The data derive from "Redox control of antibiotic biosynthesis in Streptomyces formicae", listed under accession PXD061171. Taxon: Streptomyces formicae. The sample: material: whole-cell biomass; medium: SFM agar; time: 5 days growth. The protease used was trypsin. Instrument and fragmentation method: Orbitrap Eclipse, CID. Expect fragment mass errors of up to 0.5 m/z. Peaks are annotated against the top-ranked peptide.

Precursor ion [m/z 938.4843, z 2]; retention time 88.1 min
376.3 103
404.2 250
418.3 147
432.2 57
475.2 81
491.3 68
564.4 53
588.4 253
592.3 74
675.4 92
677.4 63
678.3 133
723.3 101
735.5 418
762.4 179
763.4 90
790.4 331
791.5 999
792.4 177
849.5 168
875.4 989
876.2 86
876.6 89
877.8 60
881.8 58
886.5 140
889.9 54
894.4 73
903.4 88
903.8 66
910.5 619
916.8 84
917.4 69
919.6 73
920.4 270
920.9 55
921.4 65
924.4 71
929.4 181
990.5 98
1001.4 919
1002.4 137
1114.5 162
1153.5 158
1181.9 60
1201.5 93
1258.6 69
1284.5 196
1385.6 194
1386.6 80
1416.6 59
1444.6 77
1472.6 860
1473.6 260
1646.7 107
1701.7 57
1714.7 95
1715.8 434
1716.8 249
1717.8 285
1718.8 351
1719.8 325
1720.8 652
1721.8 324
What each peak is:
432.2  y4
675.4  y6
762.4  y7
875.4  y8
990.5  y9
1153.5  y10
1284.5  y11
1385.6  y12
1472.6  y13
404.2  b1
491.3  b2
592.3  b3
723.3  b4
886.5  b5
1001.4  b6
1114.5  b7
1201.5  b8
1258.6  b9
1444.6  b10
1701.7  b13
376.3  a1
564.4  a3
1416.6  a10
929.4  prec-H2O^2
763.4  y7 isotope
876.2  y8 isotope
1002.4  b6 isotope
1386.6  y12 isotope
1473.6  y13 isotope
Call: (+304.21)-VSTMYDISGWSLGR, 0.99
Monoisotopic mass: 1874.9521 Da | Cleavages seen: 11 of 13 | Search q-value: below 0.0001 | Source protein: Peptidase M14 domain-containing protein (KY5_2482, A0A291Q6T9) | Protein positions: 538-551 | Species: Streptomyces formicae | Observed mass: 1874.954 Da | Order taken from the database: S11-G13